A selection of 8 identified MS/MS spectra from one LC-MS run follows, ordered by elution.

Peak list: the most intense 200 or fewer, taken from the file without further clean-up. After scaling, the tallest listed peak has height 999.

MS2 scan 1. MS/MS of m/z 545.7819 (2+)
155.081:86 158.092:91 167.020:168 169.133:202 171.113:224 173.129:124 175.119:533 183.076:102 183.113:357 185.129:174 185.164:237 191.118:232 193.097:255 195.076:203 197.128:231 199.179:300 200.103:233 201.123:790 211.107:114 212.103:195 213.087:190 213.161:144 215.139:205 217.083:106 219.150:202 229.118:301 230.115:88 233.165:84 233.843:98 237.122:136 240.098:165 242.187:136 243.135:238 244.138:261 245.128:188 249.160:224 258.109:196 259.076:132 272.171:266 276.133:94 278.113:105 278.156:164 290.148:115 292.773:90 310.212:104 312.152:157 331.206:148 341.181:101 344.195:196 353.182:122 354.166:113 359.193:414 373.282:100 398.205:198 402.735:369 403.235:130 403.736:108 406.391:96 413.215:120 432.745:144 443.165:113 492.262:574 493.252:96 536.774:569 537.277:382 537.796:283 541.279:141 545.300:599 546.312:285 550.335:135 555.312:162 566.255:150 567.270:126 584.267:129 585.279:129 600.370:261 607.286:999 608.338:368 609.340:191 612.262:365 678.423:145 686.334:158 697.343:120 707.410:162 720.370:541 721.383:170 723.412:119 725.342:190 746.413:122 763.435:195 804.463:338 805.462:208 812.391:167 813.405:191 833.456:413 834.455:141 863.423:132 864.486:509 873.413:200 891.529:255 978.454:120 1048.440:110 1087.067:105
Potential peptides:
- QELIDMVSR, 99%
Residues whose order the peaks leave open: Q1-E2, M6-S8
Identified fragments: 158.092 [y1-NH3+] | 175.119 [y1+] | 230.115 [a2+] | 240.098 [b2-H2O+] | 244.138 [y2-H2O+] | 245.128 [y2-NH3+] | 258.109 [b2+] | 344.195 [y3-NH3+] | 353.182 [b3-H2O+] | 354.166 [b3-NH3+] | 492.262 [y4+] | 536.774 [parent-H2O++] | 537.277 [parent-H2O++ M+1] | 607.286 [y5+] | 720.370 [y6+] | 812.391 [b7-NH3+] | 833.456 [y7+] | 834.455 [y7+ M+1]

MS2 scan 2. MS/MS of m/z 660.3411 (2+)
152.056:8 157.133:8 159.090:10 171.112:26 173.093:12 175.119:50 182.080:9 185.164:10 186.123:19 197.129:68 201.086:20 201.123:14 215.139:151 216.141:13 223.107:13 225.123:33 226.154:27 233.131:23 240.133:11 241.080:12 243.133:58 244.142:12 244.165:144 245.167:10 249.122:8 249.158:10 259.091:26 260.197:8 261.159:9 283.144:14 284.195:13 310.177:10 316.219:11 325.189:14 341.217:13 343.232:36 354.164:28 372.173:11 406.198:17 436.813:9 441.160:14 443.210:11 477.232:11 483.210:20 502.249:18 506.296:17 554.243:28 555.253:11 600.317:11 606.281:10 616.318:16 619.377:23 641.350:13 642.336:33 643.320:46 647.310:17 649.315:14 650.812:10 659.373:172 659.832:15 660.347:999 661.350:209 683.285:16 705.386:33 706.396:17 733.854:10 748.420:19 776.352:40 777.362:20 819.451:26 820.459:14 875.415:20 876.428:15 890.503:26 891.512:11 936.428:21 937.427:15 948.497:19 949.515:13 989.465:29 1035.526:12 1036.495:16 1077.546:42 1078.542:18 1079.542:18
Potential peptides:
- EIEEAELYVPK, 99%
Residues whose order the peaks leave open: E1-I2, P10-K11
Identified fragments: 173.093 [int. EA-CO] | 197.129 [int. VP] | 201.086 [int. EA] | 215.139 [a2+] | 216.141 [a2+ M+1] | 225.123 [b2-H2O+] | 226.154 [y2-H2O+] | 241.080 [int. EE-H2O] | 243.133 [b2+] | 244.165 [y2+] | 245.167 [y2+ M+1] | 259.091 [int. EE] | 343.232 [y3+] | 354.164 [b3-H2O+] | 372.173 [b3+] | 406.198 [int. ELY] | 443.210 [int. IEEA] | 477.232 [int. AELY] | 483.210 [b4-H2O+] | 506.296 [y4+] | 554.243 [b5-H2O+] | 619.377 [y5+] | 683.285 [b6-H2O+] | 748.420 [y6+] | 819.451 [y7+] | 820.459 [y7+ M+1] | 948.497 [y8+] | 1077.546 [y9+] | 1078.542 [y9+ M+1] | 1079.542 [y9+ M+2]

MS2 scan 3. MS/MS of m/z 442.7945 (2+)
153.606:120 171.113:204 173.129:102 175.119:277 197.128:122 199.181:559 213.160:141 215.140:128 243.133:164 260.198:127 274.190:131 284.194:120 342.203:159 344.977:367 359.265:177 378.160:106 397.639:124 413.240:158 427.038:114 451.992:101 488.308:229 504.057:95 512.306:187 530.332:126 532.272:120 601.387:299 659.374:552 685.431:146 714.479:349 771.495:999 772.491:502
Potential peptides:
- LGLIEVLK, 99%
Residues whose order the peaks leave open: L7-K8
Identified fragments: 171.113 [b2+] | 260.198 [y2+] | 284.194 [b3+] | 342.203 [int. IEV] | 359.265 [y3+] | 413.240 [int. GLIE] | 488.308 [y4+] | 601.387 [y5+] | 714.479 [y6+] | 771.495 [y7+]

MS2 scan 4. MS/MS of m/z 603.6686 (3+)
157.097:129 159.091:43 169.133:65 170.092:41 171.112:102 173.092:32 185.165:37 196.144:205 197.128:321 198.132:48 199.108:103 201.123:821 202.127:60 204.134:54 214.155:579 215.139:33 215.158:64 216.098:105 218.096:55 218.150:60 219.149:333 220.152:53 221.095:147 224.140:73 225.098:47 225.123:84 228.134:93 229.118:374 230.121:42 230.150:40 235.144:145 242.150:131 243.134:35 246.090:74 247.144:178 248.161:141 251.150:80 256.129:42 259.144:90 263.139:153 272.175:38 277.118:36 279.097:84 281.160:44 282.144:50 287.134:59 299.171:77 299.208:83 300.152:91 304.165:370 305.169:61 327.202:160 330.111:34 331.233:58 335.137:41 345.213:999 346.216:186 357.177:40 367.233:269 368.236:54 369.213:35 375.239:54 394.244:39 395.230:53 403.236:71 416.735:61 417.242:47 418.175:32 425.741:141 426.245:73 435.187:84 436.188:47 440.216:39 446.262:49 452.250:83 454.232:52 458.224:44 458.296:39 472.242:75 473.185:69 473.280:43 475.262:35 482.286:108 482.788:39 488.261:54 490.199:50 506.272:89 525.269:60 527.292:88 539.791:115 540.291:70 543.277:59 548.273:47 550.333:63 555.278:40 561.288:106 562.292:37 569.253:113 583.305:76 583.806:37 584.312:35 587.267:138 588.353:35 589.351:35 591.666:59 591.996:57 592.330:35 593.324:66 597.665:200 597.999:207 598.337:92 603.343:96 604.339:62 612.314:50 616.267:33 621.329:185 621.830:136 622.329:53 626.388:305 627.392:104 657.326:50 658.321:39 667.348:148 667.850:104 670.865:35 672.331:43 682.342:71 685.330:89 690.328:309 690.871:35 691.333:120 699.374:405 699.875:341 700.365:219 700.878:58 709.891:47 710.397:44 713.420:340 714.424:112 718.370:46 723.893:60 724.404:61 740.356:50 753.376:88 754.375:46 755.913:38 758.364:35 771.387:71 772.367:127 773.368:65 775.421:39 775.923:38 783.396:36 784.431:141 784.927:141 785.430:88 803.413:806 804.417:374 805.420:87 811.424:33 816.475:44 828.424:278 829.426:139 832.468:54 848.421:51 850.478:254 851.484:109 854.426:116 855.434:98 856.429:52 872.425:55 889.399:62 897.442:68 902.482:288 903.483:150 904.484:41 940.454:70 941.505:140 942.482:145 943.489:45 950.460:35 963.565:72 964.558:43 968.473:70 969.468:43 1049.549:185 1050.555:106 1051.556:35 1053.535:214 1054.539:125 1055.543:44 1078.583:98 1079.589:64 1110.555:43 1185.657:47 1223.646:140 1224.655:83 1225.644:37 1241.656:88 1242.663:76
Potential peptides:
- QIGIGVYDIHSPAIPTK, 99%
Residues whose order the peaks leave open: Q1-I2, P12-A13, T16-K17
Identified fragments: 157.097 [int. GV] | 171.112 [int. IG] | 199.108 [int. PT] | 201.123 [int. DI-CO] | 202.127 [int. DI-CO M+1] | 214.155 [a2+] | 215.158 [a2+ M+1] | 224.140 [b2-H2O+] | 225.098 [int. HS] | 225.123 [b2-NH3+] | 228.134 [int. GIG] | 229.118 [int. DI] | 230.121 [int. DI M+1] | 230.150 [y2-H2O+] | 235.144 [int. VY-CO] | 242.150 [b2+] | 248.161 [y2+] | 251.150 [int. IH] | 256.129 [int. SPA] | 263.139 [int. VY] | 279.097 [int. YD] | 281.160 [b3-H2O+] | 282.144 [b3-NH3+] | 299.171 [b3+] | 327.202 [y3-H2O+] | 345.213 [y3+] | 346.216 [y3+ M+1] | 369.213 [int. SPAI] | 394.244 [b4-H2O+] | 395.230 [b4-NH3+] | 416.735 [y8-H2O++] | 425.741 [y8++] | 426.245 [y8++ M+1] | 435.187 [int. GVYD] | 436.188 [int. GVYD M+1] | 452.250 [b5-NH3+] | 458.296 [y4+] | 473.280 [y9-H2O++] | 482.286 [y9++] | 482.788 [y9++ M+1] | 539.791 [y10++] | 540.291 [y10++ M+1] | 550.333 [b6-H2O+] | 583.305 [b11-H2O++] | 583.806 [b11-H2O++ M+1] | 584.312 [b11-H2O++ M+2] | 597.665 [parent-H2O+++] | 597.999 [parent-H2O+++ M+1] | 598.337 [parent-H2O+++ M+2] | 621.329 [y11++] | 621.830 [y11++ M+1] | 622.329 [y11++ M+2] | 626.388 [y6+] | 627.392 [y6+ M+1] | 667.348 [b13-H2O++] | 667.850 [b13-H2O++ M+1] | 670.865 [y12++] | 699.374 [y13++] | 699.875 [y13++ M+1] | 713.420 [y7+] | 714.424 [y7+ M+1] | 723.893 [b14-H2O++] | 755.913 [y14++] | 775.421 [y15-H2O++] | 775.923 [y15-H2O++ M+1] | 784.431 [y15++] | 784.927 [y15++ M+1] | 785.430 [y15++ M+2] | 828.424 [b8-H2O+] | 829.426 [b8-H2O+ M+1] | 832.468 [y8-H2O+] | 850.478 [y8+] | 851.484 [y8+ M+1] | 941.505 [b9-H2O+] | 942.482 [b9-NH3+] | 943.489 [b9-NH3+ M+1] | 963.565 [y9+] | 1078.583 [y10+] | 1079.589 [y10+ M+1] | 1223.646 [y11-H2O+] | 1224.655 [y11-H2O+ M+1] | 1241.656 [y11+] | 1242.663 [y11+ M+1]

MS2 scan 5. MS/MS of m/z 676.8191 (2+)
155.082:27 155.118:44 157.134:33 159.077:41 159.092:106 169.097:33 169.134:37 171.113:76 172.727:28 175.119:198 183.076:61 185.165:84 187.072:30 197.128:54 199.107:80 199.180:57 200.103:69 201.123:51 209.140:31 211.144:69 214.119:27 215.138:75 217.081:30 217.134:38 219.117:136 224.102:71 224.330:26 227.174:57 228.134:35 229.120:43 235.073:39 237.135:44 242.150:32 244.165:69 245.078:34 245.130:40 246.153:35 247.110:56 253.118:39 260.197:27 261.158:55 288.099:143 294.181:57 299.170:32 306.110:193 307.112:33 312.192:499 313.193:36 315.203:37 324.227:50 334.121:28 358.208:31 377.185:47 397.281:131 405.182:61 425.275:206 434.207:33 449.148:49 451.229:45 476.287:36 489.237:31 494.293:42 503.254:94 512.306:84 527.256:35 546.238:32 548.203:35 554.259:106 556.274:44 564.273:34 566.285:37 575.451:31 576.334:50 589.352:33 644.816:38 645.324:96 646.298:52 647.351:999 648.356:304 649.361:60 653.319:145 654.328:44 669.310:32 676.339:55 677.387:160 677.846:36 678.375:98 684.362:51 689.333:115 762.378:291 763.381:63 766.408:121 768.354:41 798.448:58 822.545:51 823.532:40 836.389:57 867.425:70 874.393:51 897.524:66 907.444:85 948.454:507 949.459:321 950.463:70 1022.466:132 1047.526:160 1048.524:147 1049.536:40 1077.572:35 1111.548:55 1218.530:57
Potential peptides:
- ASM[Oxidation]VWDPVFER, 99%
Residues whose order the peaks leave open: A1-S2, P7-V8, F9-E10
Identified fragments: 159.077 [b2+] | 159.092 [W immonium] | 175.119 [y1+] | 288.099 [b3-H2O+] | 306.110 [b3+] | 307.112 [b3+ M+1] | 377.185 [a4+] | 405.182 [b4+] | 434.207 [y3-NH3+] | 451.229 [y3+] | 644.816 [parent-CH4SO++] | 647.351 [y5+] | 648.356 [y5+ M+1] | 649.361 [y5+ M+2] | 762.378 [y6+] | 763.381 [y6+ M+1] | 948.454 [y7+] | 949.459 [y7+ M+1] | 950.463 [y7+ M+2] | 1047.526 [y8+] | 1048.524 [y8+ M+1] | 1049.536 [y8+ M+2]

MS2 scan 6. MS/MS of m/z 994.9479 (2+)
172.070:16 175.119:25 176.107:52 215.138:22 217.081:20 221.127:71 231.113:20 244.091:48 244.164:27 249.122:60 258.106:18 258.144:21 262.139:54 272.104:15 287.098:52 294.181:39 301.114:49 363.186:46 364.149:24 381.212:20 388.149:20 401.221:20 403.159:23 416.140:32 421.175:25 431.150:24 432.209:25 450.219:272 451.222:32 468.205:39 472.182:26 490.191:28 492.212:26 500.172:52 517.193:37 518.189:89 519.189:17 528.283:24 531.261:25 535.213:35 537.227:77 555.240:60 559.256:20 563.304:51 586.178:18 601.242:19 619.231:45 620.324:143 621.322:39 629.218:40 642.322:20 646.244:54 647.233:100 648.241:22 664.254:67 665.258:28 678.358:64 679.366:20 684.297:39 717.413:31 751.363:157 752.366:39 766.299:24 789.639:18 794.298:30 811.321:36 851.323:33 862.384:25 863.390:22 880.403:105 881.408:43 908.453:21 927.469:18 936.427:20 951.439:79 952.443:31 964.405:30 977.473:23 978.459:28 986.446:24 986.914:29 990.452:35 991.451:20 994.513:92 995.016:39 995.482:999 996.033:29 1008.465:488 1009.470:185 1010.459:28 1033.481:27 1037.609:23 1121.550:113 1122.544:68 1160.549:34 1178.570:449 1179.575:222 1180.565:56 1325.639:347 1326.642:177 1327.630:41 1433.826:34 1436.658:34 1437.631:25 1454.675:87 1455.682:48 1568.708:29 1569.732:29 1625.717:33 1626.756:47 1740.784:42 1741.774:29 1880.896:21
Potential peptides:
- FTDGNEFGLGAEMGISTDK, 99%
Residues whose order the peaks leave open: F1-T2, D18-K19
Identified fragments: 172.070 [int. GN] | 217.081 [int. TD] | 221.127 [a2+] | 231.113 [b2-H2O+] | 244.091 [int. NE] | 249.122 [b2+] | 258.106 [int. GAE] | 258.144 [int. GIS] | 262.139 [y2+] | 287.098 [int. DGN] | 301.114 [int. GNE] | 363.186 [y3+] | 364.149 [b3+] | 403.159 [b4-H2O+] | 416.140 [int. DGNE] | 421.175 [b4+] | 432.209 [y4-H2O+] | 450.219 [y4+] | 451.222 [y4+ M+1] | 518.189 [b5-NH3+] | 519.189 [b5-NH3+ M+1] | 535.213 [b5+] | 563.304 [y5+] | 620.324 [y6+] | 621.322 [y6+ M+1] | 646.244 [b6-H2O+] | 647.233 [b6-NH3+] | 648.241 [b6-NH3+ M+1] | 664.254 [b6+] | 665.258 [b6+ M+1] | 751.363 [y7+] | 752.366 [y7+ M+1] | 794.298 [b7-NH3+] | 811.321 [b7+] | 851.323 [b8-NH3+] | 862.384 [y8-H2O+] | 863.390 [y8-H2O+ M+1] | 880.403 [y8+] | 881.408 [y8+ M+1] | 951.439 [y9+] | 952.443 [y9+ M+1] | 964.405 [b9-NH3+] | 986.446 [parent-NH3++] | 990.452 [y10-H2O+] | 991.451 [y10-H2O+ M+1] | 1008.465 [y10+] | 1009.470 [y10+ M+1] | 1121.550 [y11+] | 1122.544 [y11+ M+1] | 1160.549 [y12-H2O+] | 1178.570 [y12+] | 1179.575 [y12+ M+1] | 1325.639 [y13+] | 1326.642 [y13+ M+1] | 1436.658 [y14-H2O+] | 1437.631 [y14-NH3+] | 1454.675 [y14+] | 1455.682 [y14+ M+1] | 1568.708 [y15+] | 1740.784 [y17+] | 1741.774 [y17+ M+1]

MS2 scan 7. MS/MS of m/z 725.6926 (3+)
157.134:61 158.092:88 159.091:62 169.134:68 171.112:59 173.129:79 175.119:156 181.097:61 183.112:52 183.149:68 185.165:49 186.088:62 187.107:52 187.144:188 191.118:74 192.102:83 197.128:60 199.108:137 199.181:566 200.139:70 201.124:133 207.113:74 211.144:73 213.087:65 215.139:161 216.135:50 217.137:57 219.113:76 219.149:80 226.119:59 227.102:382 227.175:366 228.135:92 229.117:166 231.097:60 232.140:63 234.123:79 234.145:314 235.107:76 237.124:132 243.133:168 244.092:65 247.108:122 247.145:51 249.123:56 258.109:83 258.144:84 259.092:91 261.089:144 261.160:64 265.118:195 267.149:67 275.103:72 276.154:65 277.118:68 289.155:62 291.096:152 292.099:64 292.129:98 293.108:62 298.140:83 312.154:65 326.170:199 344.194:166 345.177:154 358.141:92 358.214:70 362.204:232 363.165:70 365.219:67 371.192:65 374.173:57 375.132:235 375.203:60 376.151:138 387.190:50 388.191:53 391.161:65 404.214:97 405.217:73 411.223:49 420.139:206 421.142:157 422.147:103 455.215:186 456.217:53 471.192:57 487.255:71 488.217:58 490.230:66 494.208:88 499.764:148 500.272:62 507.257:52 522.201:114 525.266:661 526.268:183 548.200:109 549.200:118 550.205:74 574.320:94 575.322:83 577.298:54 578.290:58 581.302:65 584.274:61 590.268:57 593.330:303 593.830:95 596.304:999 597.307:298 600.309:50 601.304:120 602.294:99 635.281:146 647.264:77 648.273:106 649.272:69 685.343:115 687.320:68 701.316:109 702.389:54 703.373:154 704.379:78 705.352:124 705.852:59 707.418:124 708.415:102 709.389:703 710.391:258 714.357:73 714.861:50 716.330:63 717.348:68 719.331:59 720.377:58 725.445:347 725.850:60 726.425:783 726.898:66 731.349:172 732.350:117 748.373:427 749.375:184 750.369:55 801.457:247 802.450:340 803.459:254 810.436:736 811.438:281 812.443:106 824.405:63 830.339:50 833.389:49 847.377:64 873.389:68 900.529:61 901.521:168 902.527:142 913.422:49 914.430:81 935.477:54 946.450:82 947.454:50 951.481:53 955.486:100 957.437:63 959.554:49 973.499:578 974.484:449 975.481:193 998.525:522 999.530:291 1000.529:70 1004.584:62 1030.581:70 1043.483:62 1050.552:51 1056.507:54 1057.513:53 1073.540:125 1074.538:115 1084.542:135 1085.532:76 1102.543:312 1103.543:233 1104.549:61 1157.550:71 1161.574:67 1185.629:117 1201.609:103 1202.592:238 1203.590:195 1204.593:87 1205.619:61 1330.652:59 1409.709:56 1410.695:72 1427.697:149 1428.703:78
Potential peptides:
- LIMENFPEVEYTLAYQSK, 99%
Residues whose order the peaks leave open: S17-K18
Identified fragments: 187.144 [int. TL-CO] | 197.128 [int. TL-H2O] | 199.108 [int. PE-CO] | 199.181 [a2+] | 201.124 [int. EV-CO] | 207.113 [int. AY-CO] | 215.139 [int. TL] | 216.135 [y2-H2O+] | 227.102 [int. PE] | 227.175 [b2+] | 229.117 [int. EV] | 234.145 [y2+] | 235.107 [int. AY] | 237.124 [int. YT-CO] | 244.092 [int. EN] | 247.108 [int. YT-H2O] | 261.089 [int. ME] | 265.118 [int. YT] | 292.129 [int. YQ] | 326.170 [int. PEV] | 344.194 [y3-H2O+] | 345.177 [y3-NH3+] | 358.214 [b3+] | 362.204 [y3+] | 363.165 [int. AYQ] | 374.173 [int. IME] | 375.132 [int. MEN] | 391.161 [int. ENF] | 455.215 [int. PEVE] | 456.217 [int. PEVE M+1] | 487.255 [b4+] | 488.217 [int. IMEN] | 507.257 [y4-H2O+] | 522.201 [int. MENF] | 525.266 [y4+] | 526.268 [y4+ M+1] | 578.290 [y5-H2O+] | 584.274 [b5-NH3+] | 596.304 [y5+] | 597.307 [y5+ M+1] | 601.304 [b5+] | 705.352 [y12-H2O++] | 705.852 [y12-H2O++ M+1] | 709.389 [y6+] | 710.391 [y6+ M+1] | 714.357 [y12++] | 714.861 [y12++ M+1] | 720.377 [a6+] | 731.349 [b6-NH3+] | 732.350 [b6-NH3+ M+1] | 748.373 [b6+] | 749.375 [b6+ M+1] | 810.436 [y7+] | 811.438 [y7+ M+1] | 812.443 [y7+ M+2] | 955.486 [y8-H2O+] | 957.437 [b8-NH3+] | 973.499 [y8+] | 1056.507 [b9-NH3+] | 1057.513 [b9-NH3+ M+1] | 1073.540 [b9+] | 1074.538 [b9+ M+1] | 1102.543 [y9+] | 1103.543 [y9+ M+1] | 1104.549 [y9+ M+2] | 1201.609 [y10+] | 1330.652 [y11+] | 1427.697 [y12+] | 1428.703 [y12+ M+1]

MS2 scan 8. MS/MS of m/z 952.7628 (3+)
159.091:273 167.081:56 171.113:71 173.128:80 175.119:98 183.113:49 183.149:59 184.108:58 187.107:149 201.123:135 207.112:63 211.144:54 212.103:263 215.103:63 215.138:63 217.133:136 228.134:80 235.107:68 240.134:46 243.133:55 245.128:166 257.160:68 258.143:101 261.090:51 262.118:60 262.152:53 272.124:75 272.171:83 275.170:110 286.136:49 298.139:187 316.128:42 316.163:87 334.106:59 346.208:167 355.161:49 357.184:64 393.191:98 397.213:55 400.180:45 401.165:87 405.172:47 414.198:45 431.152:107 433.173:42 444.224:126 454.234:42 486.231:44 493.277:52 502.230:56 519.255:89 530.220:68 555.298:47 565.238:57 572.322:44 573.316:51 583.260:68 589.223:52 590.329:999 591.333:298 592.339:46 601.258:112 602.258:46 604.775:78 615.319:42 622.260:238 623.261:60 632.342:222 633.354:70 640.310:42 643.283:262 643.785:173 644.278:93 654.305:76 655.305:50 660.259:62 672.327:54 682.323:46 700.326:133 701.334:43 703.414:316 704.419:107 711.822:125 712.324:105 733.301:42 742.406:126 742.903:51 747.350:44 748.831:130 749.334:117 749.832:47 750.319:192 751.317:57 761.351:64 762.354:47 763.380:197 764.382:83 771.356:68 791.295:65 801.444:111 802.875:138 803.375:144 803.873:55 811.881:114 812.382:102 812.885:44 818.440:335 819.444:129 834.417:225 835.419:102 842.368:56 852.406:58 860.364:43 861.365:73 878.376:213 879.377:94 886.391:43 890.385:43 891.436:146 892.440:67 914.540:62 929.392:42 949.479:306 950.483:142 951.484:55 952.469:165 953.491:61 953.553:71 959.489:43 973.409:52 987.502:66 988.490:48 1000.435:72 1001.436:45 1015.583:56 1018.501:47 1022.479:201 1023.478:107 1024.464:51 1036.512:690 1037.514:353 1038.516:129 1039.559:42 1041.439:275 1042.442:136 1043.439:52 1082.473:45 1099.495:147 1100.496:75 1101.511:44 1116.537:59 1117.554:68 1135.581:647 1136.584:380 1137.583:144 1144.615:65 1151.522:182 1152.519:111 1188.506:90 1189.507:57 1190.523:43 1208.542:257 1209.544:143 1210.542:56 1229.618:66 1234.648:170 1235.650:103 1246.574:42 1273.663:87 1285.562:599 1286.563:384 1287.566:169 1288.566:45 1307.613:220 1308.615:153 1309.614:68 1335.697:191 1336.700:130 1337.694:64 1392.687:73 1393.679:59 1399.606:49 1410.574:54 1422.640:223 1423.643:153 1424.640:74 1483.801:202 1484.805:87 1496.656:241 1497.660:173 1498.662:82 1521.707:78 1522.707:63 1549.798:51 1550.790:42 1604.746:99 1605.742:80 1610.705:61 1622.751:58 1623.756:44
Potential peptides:
- AVWEDVADNVFNPNPFYQQGGDMSR, 99%
Residues whose order the peaks leave open: A1-V2, W3-E4, A7-D8, G21-D22
Identified fragments: 159.091 [W immonium] | 171.113 [b2+] | 175.119 [y1+] | 262.152 [y2+] | 334.106 [int. DMS] | 393.191 [y3+] | 400.180 [int. VADN] | 401.165 [int. DVAD] | 431.152 [int. WED] | 486.231 [b4+] | 530.220 [int. VWED] | 565.238 [y5+] | 601.258 [b5+] | 602.258 [b5+ M+1] | 622.260 [y6+] | 623.261 [y6+ M+1] | 643.283 [y11++] | 643.785 [y11++ M+1] | 682.323 [b6-H2O+] | 700.326 [b6+] | 701.334 [b6+ M+1] | 748.831 [y13++] | 749.334 [y13++ M+1] | 749.832 [y13++ M+2] | 750.319 [y7+] | 751.317 [y7+ M+1] | 860.364 [y8-H2O+] | 878.376 [y8+] | 879.377 [y8+ M+1] | 886.391 [b8+] | 1000.435 [b9+] | 1001.436 [b9+ M+1] | 1041.439 [y9+] | 1042.442 [y9+ M+1] | 1043.439 [y9+ M+2] | 1082.473 [b10-NH3+] | 1099.495 [b10+] | 1100.496 [b10+ M+1] | 1188.506 [y10+] | 1189.507 [y10+ M+1] | 1246.574 [b11+] | 1285.562 [y11+] | 1286.563 [y11+ M+1] | 1287.566 [y11+ M+2] | 1288.566 [y11+ M+3] | 1399.606 [y12+] | 1496.656 [y13+] | 1497.660 [y13+ M+1] | 1498.662 [y13+ M+2] | 1610.705 [y14+]

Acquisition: This one is from Aquifex aeolicus. Shotgun proteomic profiling of the chemolithoautotrophic hyperthermophile Aquifex aeolicus grown on hydrogen, thiosulfate and CO2, to check which carbon fixation enzymes (reverse TCA cycle, putative Wood-Ljungdahl-like pathway) are produced. These two runs are duplicate total-protein extracts prepared with the S-Trap method; there is no experimental contrast. Experimental condition: strain: VF5; material: cells; medium: SME mineral medium with thiosulfate under H2/CO2; time: late exponential phase; extract: total protein extract (5% SDS), S-Trap digestion. Proteolysis was carried out with trypsin. Precursors were fragmented using HCD; instrument: Q Exactive.